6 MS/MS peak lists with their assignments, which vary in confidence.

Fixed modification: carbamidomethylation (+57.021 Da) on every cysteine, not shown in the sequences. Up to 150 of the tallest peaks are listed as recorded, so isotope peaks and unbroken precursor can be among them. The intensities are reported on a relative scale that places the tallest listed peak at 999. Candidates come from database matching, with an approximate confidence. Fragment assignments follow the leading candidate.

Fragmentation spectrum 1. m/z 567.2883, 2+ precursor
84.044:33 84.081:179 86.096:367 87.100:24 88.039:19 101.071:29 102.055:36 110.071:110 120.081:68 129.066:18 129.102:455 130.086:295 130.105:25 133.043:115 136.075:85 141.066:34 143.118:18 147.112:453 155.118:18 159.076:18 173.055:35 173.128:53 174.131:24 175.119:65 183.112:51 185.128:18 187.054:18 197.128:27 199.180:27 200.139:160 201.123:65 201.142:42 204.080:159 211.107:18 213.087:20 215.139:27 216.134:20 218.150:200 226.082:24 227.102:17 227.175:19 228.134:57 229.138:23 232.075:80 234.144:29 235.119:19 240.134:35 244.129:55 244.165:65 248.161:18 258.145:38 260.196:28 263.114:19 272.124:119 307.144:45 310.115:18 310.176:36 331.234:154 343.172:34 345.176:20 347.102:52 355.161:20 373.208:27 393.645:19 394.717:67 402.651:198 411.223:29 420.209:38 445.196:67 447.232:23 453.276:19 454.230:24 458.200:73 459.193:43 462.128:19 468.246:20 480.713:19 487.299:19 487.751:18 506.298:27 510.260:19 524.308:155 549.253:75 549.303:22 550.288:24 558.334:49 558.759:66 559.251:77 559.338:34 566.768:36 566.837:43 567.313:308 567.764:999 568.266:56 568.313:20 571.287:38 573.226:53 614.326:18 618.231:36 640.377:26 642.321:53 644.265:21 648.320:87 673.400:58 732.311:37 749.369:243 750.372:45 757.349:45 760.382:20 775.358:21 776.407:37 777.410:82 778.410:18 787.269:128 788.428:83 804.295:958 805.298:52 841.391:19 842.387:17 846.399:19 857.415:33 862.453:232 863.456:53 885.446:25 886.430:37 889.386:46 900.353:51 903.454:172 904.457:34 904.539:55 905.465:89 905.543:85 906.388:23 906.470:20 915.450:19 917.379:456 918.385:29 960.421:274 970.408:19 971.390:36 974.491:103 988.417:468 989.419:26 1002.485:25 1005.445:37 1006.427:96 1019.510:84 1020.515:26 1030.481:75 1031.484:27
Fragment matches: 84.08 -> immonium K-NH3 | 86.10 -> immonium L/I | 87.10 -> immonium L/I isotope | 110.07 -> immonium H | 129.10 -> y1-H2O | 130.09 -> y1-NH3 | 130.11 -> y1-H2O isotope | 136.08 -> immonium Y | 147.11 -> y1 | 200.14 -> y2-H2O | 201.12 -> y2-NH3 | 201.14 -> y2-H2O isotope | 216.13 -> a2 | 218.15 -> y2 | 227.10 -> b2-NH3 | 244.13 -> b2 | 310.12 -> internal N[+0.9840]GH | 331.23 -> y3
Rank 1: KN[+0.9840]YSN[+0.9840]GHIAK
Chance of being right: 0.65
Other contenders: KN[+0.9840]YSNGHIAK at M+1 - 0.20

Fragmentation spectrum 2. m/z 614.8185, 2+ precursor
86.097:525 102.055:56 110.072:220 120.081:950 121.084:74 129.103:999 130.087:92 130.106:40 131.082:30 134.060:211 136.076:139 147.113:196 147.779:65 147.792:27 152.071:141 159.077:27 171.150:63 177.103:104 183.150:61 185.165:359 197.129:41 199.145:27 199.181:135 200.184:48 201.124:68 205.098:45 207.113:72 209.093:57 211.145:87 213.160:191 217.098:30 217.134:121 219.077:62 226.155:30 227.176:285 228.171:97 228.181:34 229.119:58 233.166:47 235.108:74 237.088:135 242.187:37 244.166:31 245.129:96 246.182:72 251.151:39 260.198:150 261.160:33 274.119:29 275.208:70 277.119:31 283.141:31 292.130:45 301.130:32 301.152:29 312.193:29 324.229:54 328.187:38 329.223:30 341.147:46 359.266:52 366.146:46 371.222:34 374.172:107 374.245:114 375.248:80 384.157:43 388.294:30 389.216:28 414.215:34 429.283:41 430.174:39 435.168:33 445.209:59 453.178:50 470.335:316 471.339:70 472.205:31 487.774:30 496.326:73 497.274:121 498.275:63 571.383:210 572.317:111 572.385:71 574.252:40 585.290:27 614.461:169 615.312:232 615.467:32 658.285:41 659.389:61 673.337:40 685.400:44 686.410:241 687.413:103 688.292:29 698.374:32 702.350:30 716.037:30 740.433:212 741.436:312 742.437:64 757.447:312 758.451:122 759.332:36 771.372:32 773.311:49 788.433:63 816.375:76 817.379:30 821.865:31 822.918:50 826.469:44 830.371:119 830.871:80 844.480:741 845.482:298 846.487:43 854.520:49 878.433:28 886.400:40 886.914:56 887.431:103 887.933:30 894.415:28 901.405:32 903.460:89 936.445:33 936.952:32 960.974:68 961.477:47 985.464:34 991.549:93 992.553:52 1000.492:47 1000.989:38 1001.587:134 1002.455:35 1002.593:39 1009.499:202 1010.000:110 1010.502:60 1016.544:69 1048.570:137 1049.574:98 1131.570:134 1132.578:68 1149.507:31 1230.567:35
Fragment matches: no ion series assigned
Rank 1: no reliable match

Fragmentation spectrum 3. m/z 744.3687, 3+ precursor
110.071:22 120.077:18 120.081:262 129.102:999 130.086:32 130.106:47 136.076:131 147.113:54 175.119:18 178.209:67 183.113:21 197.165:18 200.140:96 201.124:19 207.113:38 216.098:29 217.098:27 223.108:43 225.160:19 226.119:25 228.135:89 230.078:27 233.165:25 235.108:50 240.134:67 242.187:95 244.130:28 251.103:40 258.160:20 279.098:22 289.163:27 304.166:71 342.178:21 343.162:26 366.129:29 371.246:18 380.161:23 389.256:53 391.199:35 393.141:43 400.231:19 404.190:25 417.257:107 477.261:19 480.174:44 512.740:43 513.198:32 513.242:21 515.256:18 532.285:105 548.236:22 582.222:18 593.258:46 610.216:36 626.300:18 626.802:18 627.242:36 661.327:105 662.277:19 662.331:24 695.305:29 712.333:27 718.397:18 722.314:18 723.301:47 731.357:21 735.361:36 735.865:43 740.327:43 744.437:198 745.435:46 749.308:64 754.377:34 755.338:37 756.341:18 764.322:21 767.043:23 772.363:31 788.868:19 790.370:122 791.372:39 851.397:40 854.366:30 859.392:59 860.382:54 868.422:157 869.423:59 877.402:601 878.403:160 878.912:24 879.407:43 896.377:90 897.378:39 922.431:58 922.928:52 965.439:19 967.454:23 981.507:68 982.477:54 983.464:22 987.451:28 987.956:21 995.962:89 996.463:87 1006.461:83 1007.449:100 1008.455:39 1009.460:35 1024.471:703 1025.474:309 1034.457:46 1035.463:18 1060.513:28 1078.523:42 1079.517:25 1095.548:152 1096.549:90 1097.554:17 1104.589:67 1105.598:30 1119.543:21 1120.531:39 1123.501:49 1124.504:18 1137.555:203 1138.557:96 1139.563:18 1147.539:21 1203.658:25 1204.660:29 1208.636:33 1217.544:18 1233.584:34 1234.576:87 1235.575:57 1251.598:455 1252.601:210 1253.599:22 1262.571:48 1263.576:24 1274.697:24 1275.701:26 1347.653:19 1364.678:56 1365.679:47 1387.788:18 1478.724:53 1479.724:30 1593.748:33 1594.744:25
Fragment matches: no ion series assigned
Rank 1: no peptide assigned

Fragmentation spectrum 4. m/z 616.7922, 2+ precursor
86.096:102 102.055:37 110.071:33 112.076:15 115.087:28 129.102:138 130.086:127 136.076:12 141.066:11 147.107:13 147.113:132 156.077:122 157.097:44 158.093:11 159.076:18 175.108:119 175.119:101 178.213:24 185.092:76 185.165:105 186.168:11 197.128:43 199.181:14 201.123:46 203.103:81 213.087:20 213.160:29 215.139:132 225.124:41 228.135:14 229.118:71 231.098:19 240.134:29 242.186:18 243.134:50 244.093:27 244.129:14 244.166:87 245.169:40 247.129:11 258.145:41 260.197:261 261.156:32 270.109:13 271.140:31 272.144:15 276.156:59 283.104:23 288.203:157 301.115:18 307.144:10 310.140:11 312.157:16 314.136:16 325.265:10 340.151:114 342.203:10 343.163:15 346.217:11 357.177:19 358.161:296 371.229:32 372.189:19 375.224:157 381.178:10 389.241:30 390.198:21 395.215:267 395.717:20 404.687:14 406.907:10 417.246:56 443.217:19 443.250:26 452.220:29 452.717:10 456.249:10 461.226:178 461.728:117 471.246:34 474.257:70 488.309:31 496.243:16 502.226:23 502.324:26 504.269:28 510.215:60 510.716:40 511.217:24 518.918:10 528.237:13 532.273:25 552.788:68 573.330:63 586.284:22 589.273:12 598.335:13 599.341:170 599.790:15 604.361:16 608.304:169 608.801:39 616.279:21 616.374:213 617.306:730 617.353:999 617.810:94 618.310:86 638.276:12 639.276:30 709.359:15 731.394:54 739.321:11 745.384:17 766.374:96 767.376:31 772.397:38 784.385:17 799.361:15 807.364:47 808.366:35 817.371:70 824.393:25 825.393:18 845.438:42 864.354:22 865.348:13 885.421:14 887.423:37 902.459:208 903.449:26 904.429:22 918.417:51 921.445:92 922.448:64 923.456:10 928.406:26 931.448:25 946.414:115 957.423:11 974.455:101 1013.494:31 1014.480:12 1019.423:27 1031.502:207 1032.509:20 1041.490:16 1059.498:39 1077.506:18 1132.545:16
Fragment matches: no ion series assigned
Rank 1: not identified

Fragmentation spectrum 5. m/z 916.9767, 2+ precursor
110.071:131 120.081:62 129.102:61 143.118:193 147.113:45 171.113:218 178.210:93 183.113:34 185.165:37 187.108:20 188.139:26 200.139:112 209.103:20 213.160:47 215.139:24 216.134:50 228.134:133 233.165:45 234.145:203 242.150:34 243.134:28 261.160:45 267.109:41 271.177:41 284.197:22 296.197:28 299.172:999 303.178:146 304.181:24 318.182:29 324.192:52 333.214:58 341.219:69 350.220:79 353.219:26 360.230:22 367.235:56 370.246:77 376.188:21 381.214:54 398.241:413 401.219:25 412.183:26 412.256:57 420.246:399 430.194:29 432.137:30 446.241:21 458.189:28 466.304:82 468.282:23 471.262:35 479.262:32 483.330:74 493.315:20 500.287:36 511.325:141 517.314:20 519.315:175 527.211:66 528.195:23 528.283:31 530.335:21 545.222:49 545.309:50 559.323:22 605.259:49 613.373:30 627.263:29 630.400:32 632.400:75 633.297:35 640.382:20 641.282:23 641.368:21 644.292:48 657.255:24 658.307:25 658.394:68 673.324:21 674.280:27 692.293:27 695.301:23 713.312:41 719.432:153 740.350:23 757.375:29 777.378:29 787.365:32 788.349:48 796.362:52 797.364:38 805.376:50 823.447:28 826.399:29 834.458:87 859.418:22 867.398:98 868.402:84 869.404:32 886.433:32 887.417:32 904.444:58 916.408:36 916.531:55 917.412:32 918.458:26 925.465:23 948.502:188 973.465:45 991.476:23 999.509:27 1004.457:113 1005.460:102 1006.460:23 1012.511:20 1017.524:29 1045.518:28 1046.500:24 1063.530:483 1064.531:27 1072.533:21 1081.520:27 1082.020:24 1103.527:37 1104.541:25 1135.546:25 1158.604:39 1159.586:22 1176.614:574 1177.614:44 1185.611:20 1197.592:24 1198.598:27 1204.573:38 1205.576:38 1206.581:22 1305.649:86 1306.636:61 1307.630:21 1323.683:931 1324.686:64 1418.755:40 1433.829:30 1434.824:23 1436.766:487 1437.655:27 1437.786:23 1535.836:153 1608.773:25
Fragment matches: no ion series assigned
Rank 1: not identified

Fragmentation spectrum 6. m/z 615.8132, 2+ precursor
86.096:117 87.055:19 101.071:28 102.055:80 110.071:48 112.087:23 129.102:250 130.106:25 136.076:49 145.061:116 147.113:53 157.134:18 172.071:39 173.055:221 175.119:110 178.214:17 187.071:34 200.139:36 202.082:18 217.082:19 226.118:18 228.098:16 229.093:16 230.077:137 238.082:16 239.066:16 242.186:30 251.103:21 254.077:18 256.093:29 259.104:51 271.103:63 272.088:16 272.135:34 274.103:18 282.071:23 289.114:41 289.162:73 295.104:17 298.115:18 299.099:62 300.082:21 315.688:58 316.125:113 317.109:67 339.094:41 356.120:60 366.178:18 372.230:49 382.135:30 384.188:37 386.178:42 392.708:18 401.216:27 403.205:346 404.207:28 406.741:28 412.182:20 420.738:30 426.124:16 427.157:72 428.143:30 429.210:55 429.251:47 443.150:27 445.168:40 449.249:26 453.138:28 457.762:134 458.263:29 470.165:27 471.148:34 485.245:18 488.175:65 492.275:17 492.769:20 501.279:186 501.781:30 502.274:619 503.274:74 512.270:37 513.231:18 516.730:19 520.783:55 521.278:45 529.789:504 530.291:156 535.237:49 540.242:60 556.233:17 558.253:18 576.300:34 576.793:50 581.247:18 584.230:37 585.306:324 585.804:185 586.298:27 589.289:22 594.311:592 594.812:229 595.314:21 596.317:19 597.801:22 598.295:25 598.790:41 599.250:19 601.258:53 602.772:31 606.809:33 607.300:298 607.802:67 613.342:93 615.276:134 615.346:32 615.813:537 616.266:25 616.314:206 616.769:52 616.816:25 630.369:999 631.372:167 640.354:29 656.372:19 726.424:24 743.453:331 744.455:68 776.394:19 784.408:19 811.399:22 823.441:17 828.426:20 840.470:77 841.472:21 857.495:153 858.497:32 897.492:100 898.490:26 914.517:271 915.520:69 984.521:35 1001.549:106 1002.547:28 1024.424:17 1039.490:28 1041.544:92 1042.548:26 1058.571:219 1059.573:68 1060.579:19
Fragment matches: 86.10 -> immonium L/I | 87.06 -> immonium N | 102.06 -> immonium E | 112.09 -> immonium R-NH3 | 145.06 -> internal GS | 172.07 -> internal GN | 175.12 -> y1 | 202.08 -> internal GSG | 229.09 -> internal NN | 242.19 -> internal IK | 259.10 -> internal SGN | 272.14 -> y2-NH3 | 289.16 -> y2 | 315.69 -> y5^2+ | 316.13 -> internal GSGN | 372.23 -> y6^2+ | 386.18 -> y3-NH3 | 403.21 -> y3 | 404.21 -> y3 isotope | 420.74 -> y7-NH3^2+ | 429.25 -> y7^2+ | 449.25 -> y8-NH3^2+ | 457.76 -> y8^2+ | 458.26 -> y8^2+ isotope | 485.25 -> y4-NH3 | 492.28 -> y9-H2O^2+ | 492.77 -> y9-NH3^2+ | 501.28 -> y9^2+ | 501.78 -> y9^2+ isotope | 502.27 -> y4 | 503.27 -> y4 isotope | 520.78 -> y10-H2O^2+ | 521.28 -> y10-NH3^2+ | 529.79 -> y10^2+ | 530.29 -> y10^2+ isotope | 606.81 -> precursor-NH3^2+ | 607.30 -> precursor-NH3^2+ isotope | 607.80 -> precursor-NH3^2+ 2nd isotope | 613.34 -> y5-NH3 | 630.37 -> y5 | 631.37 -> y5 isotope | 726.42 -> y6-NH3 | 743.45 -> y6 | 744.46 -> y6 isotope | 840.47 -> y7-NH3 | 841.47 -> y7-NH3 isotope | 857.50 -> y7 | 858.50 -> y7 isotope | 897.49 -> y8-NH3 | 898.49 -> y8-NH3 isotope | 914.52 -> y8 | 915.52 -> y8 isotope | 984.52 -> y9-NH3 | 1001.55 -> y9 | 1002.55 -> y9 isotope | 1041.54 -> y10-NH3 | 1042.55 -> y10-NH3 isotope | 1058.57 -> y10 | 1059.57 -> y10 isotope | 1060.58 -> y10 2nd isotope
Rank 1: [+42.0106]-EGSGNIKVNNR at M+1
Chance of being right: 0.90

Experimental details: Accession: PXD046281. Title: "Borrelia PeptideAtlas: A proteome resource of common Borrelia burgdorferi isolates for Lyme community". Species of origin: Borreliella burgdorferi. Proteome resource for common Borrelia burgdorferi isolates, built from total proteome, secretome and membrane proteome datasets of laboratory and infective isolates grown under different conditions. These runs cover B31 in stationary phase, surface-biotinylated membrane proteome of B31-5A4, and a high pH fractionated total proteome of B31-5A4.